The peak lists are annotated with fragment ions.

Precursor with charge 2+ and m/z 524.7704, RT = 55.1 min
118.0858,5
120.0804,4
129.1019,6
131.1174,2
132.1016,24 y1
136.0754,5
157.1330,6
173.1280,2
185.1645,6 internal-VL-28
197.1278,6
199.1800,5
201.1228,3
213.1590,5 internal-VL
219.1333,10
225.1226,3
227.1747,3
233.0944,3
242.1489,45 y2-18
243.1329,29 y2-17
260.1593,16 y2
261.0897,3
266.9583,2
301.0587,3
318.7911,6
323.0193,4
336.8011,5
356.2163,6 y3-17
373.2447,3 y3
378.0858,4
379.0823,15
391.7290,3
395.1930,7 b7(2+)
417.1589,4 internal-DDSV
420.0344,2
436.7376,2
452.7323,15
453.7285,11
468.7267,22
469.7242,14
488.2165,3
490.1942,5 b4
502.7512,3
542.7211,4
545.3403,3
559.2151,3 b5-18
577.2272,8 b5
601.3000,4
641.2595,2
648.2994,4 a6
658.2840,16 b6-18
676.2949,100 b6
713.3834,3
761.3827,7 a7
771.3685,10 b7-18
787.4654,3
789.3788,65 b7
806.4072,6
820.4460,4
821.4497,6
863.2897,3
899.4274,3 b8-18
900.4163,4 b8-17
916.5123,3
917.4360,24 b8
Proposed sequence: KMDDSVLQL [almost certain, 99%]
Mods: none; Formula: C44H77N11O16S; Monoisotopic mass: 1047.5270 Da; Explained intensity: 64%; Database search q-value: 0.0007; Taxon: Homo sapiens; Neutral mass: 1047.526 Da; Stretches of unproven order: K1-D4

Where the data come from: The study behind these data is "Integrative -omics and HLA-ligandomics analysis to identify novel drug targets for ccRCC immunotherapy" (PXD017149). The sample material stems from Homo sapiens. Recorded for this sample: material: tumor tissue; clinical group: clear cell renal cell carcinoma; extract: HLA class I peptides (W6/32 immunoprecipitation). The peptides went into the measurement without being digested by a protease. The peptide ions were fragmented by HCD; the mass spectrometer was LTQ Orbitrap.